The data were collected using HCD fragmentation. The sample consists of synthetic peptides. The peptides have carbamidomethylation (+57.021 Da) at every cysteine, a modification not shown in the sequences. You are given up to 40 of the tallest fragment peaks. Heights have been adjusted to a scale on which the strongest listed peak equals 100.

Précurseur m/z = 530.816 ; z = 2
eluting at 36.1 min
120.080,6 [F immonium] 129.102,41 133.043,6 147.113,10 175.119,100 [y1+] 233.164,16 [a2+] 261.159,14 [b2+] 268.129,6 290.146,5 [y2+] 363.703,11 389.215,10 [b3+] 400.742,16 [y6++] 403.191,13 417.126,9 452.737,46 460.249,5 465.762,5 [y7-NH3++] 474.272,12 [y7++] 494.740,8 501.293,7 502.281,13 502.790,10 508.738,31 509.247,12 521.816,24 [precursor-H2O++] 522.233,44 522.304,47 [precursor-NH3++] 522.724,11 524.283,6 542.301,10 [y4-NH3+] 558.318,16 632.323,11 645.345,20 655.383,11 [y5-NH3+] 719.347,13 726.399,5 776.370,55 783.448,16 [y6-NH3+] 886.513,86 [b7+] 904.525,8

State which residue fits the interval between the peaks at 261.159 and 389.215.
The two peaks differ by 128.056; this matches glutamine (Q), residue mass 128.059.

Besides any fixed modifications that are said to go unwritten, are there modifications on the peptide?
No.

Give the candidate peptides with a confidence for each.
IFQLLRDR (prob. 98%)